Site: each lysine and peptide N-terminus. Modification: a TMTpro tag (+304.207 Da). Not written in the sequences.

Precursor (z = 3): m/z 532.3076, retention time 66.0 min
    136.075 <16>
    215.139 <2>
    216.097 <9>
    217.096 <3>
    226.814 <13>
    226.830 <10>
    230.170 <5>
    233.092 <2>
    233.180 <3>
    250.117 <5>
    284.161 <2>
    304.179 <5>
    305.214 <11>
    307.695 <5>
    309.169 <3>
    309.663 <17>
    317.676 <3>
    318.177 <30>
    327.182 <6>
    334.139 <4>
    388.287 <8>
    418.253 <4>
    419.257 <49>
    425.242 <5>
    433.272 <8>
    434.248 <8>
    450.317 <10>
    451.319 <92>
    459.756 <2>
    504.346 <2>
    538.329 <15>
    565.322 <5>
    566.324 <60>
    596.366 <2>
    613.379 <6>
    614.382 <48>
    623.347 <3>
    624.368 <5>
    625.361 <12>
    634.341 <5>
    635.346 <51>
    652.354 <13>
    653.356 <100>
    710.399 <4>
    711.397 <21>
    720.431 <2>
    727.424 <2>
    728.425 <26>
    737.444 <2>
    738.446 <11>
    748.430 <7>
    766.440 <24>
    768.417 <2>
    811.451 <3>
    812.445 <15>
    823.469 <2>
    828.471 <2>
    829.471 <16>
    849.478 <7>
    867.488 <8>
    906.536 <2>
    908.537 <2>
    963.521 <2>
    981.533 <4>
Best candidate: NFSITNYK
ID confidence: 99%
Next best: none
Modifications: only the fixed ones
Elemental formula: C61[13C]14H117N13[15N]4O20
Bond coverage: 7 of 7
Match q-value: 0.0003
Peak assignments: b3+ 653.356, y1+ 451.319, b2+ 566.324, b3-H2O+ 635.346, b1+ 419.257, y2+ 614.382, y3+ 728.425, b4+ 766.440, y3-NH3+ 711.397, y4+ 829.471, imm. Y 136.075, a2+ 538.329, y4-NH3+ 812.445, a3+ 625.361, intact tag 305.214, a4+ 738.446, int. TN 216.097, b5+ 867.488, b4-H2O+ 748.430, b5-H2O+ 849.478, y2++ 307.695, b6+ 981.533, int. IT 215.139, b6-H2O+ 963.521

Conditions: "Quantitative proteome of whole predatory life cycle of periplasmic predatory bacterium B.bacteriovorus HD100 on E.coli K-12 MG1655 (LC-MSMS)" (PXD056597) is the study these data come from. Sample origin: Bdellovibrio bacteriovorus HD100. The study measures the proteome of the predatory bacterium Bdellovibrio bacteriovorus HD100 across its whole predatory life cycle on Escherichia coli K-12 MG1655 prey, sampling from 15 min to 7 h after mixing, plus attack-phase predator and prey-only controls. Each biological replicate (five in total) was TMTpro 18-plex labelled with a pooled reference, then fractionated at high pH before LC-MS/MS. The sample: strain: HD100 and K-12 MG1655; material: cell pellet; genotype: wild type; medium: Ca/HEPES buffer. The digest was prepared with trypsin. Which instrument? Orbitrap Fusion Lumos.